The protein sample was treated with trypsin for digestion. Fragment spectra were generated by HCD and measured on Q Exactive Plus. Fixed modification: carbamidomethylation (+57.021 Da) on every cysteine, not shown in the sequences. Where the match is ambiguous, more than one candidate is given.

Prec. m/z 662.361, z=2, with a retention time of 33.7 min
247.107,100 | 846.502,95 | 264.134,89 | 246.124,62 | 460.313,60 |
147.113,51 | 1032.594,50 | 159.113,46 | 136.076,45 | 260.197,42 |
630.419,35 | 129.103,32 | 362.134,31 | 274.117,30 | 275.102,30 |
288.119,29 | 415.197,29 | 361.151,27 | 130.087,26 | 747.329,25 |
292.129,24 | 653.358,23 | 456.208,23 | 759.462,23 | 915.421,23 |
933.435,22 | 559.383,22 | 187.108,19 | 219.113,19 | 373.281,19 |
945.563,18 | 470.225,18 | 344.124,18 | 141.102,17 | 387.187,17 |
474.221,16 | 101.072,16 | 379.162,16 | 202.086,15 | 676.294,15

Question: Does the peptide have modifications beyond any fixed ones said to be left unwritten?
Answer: None.

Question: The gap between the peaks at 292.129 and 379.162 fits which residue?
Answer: Difference 87.033, in line with serine (S) (residue mass 87.032).

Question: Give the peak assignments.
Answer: y(8) 846.502 | a(2) 264.134 | y(4) 460.313 | y(1) 147.113 | y(10) 1032.594 | internal SV-CO 159.113 | immonium Y 136.076 | y(2) 260.197 | y(6) 630.419 | y(1)-H2O 129.103 | b(3)-NH3 362.134 | b(2)-H2O 274.117 | b(2)-NH3 275.102 | internal SEA 288.119 | b(3)-H2O 361.151 | y(1)-NH3 130.087 | b(7)-H2O 747.329 | b(2) 292.129 | parent-H2O^2 653.358 | y(7) 759.462 | b(9)-H2O 933.435 | y(5) 559.383 | internal SV 187.108 | y(3) 373.281 | y(9) 945.563 | internal VSEA 387.187 | a(1) 101.072 | b(3) 379.162 | b(6)-H2O 676.294

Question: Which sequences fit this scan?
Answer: QYSVSEAVSLLK [0.99]